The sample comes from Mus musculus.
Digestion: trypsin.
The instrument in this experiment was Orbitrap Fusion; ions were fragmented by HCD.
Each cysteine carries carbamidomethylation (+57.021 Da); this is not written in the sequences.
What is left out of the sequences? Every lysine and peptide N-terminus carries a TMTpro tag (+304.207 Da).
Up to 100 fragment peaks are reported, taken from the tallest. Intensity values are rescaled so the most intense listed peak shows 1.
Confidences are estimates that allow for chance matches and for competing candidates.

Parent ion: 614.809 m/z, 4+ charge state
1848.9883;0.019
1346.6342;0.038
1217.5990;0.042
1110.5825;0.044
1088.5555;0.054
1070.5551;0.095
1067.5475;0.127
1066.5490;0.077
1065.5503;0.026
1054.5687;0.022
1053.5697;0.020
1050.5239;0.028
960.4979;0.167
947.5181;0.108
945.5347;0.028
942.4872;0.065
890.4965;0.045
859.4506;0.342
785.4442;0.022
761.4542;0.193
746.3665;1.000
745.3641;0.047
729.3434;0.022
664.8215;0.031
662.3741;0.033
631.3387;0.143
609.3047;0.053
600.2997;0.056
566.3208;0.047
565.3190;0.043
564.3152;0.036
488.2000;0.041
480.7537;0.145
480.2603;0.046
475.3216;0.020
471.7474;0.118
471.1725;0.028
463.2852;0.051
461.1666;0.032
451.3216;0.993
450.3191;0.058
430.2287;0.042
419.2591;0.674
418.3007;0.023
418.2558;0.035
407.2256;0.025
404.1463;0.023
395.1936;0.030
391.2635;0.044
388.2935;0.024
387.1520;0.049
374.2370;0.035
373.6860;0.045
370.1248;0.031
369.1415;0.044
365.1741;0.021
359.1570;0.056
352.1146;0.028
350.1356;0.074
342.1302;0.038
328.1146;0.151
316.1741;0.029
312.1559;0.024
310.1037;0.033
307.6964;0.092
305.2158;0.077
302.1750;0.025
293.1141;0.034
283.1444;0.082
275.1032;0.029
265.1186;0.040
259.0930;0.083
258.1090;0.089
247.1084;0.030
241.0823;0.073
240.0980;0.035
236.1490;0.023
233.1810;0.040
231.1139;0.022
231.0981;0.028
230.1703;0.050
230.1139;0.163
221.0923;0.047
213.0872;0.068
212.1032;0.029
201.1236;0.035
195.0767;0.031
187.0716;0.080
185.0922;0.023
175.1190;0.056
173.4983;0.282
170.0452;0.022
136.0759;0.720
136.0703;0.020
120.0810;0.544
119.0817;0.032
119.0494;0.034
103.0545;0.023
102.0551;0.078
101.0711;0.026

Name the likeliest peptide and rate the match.
NPDDITQEEYGEFYK
P(correct): 99%

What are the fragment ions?
y1	451.3216
y2++	307.6964
y3	761.4542
y4	890.4965
y5	947.5181
y6	1110.5825
b1	419.2591
b3	631.3387
b4	746.3665
b5	859.4506
b6	960.4979
b7	1088.5555
b8	1217.5990
b9	1346.6342
b4-NH3	729.3434
b6-H2O	942.4872
b7-H2O	1070.5551
a1	391.2635
internal-PD-CO	185.0922
internal-GE	187.0716
internal-TQ-H2O	212.1032
internal-PD	213.0872
internal-YG	221.0923
internal-TQ	230.1139
internal-EE-CO	231.0981
internal-QE-H2O	240.0980
internal-EE-H2O	241.0823
internal-QE	258.1090
internal-EE	259.0930
internal-EY-CO	265.1186
internal-EY-H2O	275.1032
internal-EY	293.1141
internal-PDD	328.1146
internal-EYG	350.1356
internal-TQE	359.1570
internal-QEE-H2O	369.1415
internal-QEE	387.1520
internal-TQEE	488.2000
imm Q	101.0711
imm E	102.0551
imm F	120.0810
imm Y	136.0759
cleaved tag	305.2158

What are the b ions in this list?
b1, b3, b4, b5, b6, b7, b8 and b9.

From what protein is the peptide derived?
Heat shock protein HSP 90-beta (Hsp90ab1, P11499), residues 292 to 306.